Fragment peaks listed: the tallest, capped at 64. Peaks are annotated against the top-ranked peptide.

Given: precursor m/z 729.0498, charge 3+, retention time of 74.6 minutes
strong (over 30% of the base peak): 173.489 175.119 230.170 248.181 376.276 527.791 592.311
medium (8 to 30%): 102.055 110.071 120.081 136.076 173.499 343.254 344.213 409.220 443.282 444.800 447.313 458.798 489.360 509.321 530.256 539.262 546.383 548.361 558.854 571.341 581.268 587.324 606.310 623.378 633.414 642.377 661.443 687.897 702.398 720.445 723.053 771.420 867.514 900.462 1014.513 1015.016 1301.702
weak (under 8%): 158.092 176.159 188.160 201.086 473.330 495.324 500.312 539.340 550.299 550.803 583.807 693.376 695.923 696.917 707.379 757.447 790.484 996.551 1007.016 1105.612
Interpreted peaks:
* 175.119 = y1 +R
* 409.220 = y3 +SF
* 581.268 = y5 +GN(deam)
* 458.798 = b4^2
* 509.321 = b5^2 +T
* 558.854 = b6^2 +V
* 623.378 = b7^2 +E
* 687.897 = b8^2 +E
* 158.092 = y1-17
* 500.312 = b5-18^2
* 723.053 = precursor-18^3
* 102.055 = E immonium
* 120.081 = F immonium
* 230.170 = tag ion
Top candidate: (tmt)-K(tmt)LSETVEETEGN(deam)SFR
Conf.: 85%
Other possibilities: something else, 15%
Mods: a TMT 6/10/11-plex tag on the N-terminus, a TMT 6/10/11-plex tag on K1 and deamidation on N12
Formula: C88[13C]8H155N21[15N]2O34
Theoretical neutral mass: 2184.1316 Da
Precursor mass error: -1.8 ppm
Explained intensity: 25%
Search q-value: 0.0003
Observed mass: 2184.128 Da
Order not fixed by the main ion series: K1-E4, T9-E10, G11-N12, S13-F14

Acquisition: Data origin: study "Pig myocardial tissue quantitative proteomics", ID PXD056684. Taxon: Sus scrofa domesticus. Peptides were generated by digestion with trypsin. Note that the data were acquired on Orbitrap Fusion with HCD fragmentation.